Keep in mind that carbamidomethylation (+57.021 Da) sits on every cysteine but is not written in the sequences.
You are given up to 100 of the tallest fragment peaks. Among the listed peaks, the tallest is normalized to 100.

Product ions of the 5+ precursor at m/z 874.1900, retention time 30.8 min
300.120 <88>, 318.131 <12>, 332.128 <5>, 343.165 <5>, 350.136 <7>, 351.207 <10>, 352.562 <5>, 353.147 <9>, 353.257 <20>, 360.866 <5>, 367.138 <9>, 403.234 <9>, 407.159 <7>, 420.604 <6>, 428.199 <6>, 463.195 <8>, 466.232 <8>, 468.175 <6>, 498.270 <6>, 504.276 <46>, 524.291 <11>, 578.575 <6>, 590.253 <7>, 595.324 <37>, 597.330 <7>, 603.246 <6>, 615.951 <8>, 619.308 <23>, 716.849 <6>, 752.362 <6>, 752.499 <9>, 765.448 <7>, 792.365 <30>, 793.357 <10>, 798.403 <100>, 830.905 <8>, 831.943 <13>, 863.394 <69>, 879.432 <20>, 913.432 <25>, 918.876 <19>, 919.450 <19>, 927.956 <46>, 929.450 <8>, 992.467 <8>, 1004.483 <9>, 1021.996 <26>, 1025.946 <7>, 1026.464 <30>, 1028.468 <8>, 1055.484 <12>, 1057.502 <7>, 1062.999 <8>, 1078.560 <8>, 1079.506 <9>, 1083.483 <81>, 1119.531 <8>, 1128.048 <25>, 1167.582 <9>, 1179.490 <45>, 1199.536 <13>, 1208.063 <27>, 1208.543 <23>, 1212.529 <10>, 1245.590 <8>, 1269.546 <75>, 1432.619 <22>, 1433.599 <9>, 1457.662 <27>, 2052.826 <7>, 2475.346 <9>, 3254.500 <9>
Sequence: EGGYTCMCAGRLSEPGLICPDSTPPPHLREDDHHYSVR (prob. 0.90)
PTMs: only the fixed ones | Theoretical neutral mass: 4365.9412 Da | Backbone bonds with an ion: 13 of 37 | Protein match: Pro-epidermal growth factor (EGF, P01133) | Organism: Homo sapiens | Stretches of unproven order: E1-Y4, T5-L12, S13-I18, S22-T23, P26-E30, Y35-R38
Fragment assignments: 524.291 (y4), 798.403 (y6), 913.432 (y7), 1028.468 (y8), 830.905 (y13++), 879.432 (y14++), 927.956 (y15++), 1021.996 (y17++), 1079.506 (y18++), 1128.048 (y19++), 752.362 (y19+++), 1208.063 (y20++), 1004.483 (y26+++), 407.159 (b4), 919.450 (y15-NH3++), 1119.531 (y19-NH3++), 1199.536 (y20-NH3++), 300.120 (int(PDS))

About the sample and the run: This sample is of Homo sapiens origin. Recorded for this sample: material: urinary exosomes. Fragmentation used: HCD.